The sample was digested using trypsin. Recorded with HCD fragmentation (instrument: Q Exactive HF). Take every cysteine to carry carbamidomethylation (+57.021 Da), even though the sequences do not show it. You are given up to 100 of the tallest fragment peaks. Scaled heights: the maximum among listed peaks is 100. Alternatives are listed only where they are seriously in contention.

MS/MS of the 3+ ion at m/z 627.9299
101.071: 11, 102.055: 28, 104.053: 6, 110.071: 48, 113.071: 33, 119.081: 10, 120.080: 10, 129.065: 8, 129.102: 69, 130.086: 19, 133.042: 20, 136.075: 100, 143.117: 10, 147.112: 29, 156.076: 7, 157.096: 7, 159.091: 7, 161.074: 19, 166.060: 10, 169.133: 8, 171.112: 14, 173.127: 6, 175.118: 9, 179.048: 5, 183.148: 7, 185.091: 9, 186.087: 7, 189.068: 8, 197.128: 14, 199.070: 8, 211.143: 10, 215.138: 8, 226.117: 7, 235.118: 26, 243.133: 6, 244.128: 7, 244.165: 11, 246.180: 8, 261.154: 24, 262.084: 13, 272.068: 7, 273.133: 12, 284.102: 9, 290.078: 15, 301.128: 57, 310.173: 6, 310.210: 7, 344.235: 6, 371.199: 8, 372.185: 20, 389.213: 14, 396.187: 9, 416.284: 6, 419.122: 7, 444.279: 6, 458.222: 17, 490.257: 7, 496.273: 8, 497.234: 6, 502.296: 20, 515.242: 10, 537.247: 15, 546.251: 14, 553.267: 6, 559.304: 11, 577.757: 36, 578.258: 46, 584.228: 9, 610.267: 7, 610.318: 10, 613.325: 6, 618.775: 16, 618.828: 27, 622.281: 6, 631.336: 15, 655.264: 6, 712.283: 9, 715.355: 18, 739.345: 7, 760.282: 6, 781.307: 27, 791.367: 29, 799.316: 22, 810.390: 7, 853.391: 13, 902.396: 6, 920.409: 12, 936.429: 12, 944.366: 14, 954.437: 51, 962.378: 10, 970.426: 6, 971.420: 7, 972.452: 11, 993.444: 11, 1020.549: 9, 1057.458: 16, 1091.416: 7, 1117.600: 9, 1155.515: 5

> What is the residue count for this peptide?
A total of 16 residues.

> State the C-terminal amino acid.
That is lysine (K).

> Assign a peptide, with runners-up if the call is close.
1. TTEHDAGSYECEIQNK, probability 90%

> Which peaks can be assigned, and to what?
147.11 y1; 261.15 y2; 389.21 y3; 502.30 y4; 631.34 y5; 791.37 y6; 396.19 y6^2+; 920.41 y7; 584.23 b5; 655.26 b6; 712.28 b7; 799.32 b8; 962.38 b9; 1091.42 b10; 129.10 y1-H2O; 130.09 y1-NH3; 244.13 y2-NH3; 371.20 y3-H2O; 372.19 y3-NH3; 613.33 y5-H2O; 902.40 y7-H2O; 185.09 b2-H2O; 781.31 b8-H2O; 944.37 b9-H2O; 419.12 int(ECE); 101.07 immonium Q; 102.06 immonium E; 110.07 immonium H; 133.04 immonium C(cam); 136.08 immonium Y

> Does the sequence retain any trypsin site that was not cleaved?
The peptide contains none.